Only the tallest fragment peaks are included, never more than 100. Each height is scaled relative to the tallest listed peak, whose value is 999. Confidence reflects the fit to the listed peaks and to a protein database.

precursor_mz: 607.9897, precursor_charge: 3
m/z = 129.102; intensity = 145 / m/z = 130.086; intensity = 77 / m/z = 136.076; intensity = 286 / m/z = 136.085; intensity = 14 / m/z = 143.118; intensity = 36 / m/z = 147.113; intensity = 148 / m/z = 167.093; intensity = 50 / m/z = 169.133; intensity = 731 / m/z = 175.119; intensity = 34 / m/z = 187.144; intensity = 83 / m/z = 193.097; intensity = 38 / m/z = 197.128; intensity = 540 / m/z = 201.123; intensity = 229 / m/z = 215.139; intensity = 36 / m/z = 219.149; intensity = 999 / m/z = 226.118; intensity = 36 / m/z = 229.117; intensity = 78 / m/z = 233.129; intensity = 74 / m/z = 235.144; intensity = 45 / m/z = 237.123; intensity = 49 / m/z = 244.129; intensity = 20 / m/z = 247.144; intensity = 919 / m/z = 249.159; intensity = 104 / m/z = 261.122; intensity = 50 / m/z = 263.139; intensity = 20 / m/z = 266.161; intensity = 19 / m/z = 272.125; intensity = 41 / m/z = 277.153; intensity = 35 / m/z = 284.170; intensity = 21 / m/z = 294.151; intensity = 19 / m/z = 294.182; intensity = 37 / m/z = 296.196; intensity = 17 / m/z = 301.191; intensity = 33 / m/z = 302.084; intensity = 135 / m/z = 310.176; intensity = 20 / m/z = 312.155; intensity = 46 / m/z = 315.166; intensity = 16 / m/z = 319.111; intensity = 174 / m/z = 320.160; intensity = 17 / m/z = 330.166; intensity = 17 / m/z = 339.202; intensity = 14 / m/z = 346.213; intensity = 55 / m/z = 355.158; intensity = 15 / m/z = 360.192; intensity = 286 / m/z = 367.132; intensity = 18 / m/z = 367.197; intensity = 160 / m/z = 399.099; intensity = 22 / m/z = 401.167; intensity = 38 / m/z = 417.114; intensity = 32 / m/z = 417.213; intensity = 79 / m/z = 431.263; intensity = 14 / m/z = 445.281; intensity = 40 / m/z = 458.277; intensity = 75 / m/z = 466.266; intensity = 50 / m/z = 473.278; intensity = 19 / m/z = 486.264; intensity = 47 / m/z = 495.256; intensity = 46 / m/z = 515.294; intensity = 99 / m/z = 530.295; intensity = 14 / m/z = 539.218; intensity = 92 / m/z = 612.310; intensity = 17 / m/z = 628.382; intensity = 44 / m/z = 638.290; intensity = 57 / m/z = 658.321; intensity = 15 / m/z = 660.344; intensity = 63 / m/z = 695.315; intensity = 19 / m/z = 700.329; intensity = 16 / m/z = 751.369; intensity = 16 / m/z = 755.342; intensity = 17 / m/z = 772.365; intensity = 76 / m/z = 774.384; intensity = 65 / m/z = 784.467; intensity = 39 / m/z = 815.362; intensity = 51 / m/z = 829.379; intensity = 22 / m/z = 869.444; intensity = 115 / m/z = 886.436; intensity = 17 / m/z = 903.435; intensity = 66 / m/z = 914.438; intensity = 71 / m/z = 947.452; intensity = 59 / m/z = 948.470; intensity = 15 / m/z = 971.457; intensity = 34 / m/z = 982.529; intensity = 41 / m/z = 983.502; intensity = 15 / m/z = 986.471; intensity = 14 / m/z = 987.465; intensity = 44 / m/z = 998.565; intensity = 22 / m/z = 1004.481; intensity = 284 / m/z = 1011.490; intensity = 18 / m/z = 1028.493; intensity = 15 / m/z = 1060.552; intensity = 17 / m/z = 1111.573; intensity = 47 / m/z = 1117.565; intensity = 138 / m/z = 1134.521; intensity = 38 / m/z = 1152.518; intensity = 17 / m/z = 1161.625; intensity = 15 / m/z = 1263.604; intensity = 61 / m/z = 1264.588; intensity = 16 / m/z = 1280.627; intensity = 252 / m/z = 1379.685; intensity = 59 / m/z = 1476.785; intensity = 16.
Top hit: VFVPVYITENH(cam)VGYK
Estimated probability: 90%
Other candidates: nothing close
Modifications: carbamidomethylation on H11
Molecular formula: C87H128N20O23
Calculated monoisotopic mass: 1820.9461 Da
Error: +0.6 ppm
Explained intensity: 67%
Backbone bonds with an ion: 13 of 14
From protein: Small ribosomal subunit protein uS19 (rpsS, Q9ZJR7)
Protein's organism: Helicobacter pylori
Ion assignments: {"147.113": "y1+", "310.176": "y2+", "367.197": "y3+", "466.266": "y4+", "660.344": "y5+", "774.384": "y6+", "903.435": "y7+", "1004.481": "y8+", "1117.565": "y9+", "1280.627": "y10+", "1379.685": "y11+", "247.144": "b2+", "346.213": "b3+", "129.102": "y1-H2O+", "130.086": "y1-NH3+", "986.471": "y8-H2O+", "1263.604": "y10-NH3+", "219.149": "a2+", "169.133": "internal VP-CO", "187.144": "internal IT-CO", "197.128": "internal VP", "215.139": "internal IT", "235.144": "internal VY-CO", "249.159": "internal YI-CO", "263.139": "internal VY", "277.153": "internal YI", "296.196": "internal VPV", "320.160": "internal VGY", "360.192": "internal PVY", "473.278": "internal PVYI", "539.218": "internal TENH(cam)", "136.076": "Imm-Y"}

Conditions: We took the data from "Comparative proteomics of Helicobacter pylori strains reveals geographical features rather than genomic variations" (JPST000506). Conditions of this sample: organism: Helicobacter pylori. The proteins underwent trypsin digestion.